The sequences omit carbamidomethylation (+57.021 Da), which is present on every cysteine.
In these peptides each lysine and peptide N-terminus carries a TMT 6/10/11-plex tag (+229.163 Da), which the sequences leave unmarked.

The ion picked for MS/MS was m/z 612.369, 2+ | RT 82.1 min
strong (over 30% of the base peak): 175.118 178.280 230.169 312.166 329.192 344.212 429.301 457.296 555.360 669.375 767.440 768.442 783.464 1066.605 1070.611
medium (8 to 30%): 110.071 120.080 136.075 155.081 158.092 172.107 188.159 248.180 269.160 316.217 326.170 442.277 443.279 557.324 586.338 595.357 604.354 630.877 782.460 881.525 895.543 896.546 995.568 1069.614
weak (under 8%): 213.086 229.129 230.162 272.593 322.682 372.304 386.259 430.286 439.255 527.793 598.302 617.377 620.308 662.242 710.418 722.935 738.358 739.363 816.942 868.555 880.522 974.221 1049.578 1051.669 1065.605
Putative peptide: NIPDLLPGR (0.99)
Formula: C52[13C]4H95N14[15N]O15
Matched intensity: 54%
Backbone bonds with an ion: 6 of 8
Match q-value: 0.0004
From protein: Fibronectin (FN1, Q28275)
Position in protein: 740-748
Cleavage: one end was not made by the enzyme
Order not fixed by the main ion series: P3-D4, P7-G8
Interpreted peaks: {"y1": 175.118, "y3": 329.192, "y4": 442.277, "y5": 555.360, "y7": 767.440, "y8": 880.522, "b1": 344.212, "b2": 457.296, "b4": 669.375, "b5": 782.460, "b6": 895.543, "y1-NH3": 158.092, "y3-NH3": 312.166, "a1": 316.217, "a2": 429.301, "internal PG": 155.081, "internal PD": 213.086, "internal IPD": 326.170, "internal IPDL": 439.255, "cleaved tag": 230.169}

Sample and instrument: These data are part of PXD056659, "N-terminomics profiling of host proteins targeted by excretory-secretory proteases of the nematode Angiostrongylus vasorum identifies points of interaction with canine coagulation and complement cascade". The study covers Canis lupus familiaris and Angiostrongylus vasorum. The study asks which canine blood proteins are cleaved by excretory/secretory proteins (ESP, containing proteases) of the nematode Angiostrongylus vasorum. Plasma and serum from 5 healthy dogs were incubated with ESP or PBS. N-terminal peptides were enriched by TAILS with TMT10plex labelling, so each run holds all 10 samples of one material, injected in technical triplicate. Recorded for this sample: material: serum; health: healthy; tmt channels: Angiostrongylus vasorum ESP-treated and PBS control, 5 dogs each; extract: post-polymer N-terminal peptides (TAILS). For digestion, trypsin was used. The spectra come from Orbitrap Fusion Lumos, and fragmentation was by HCD.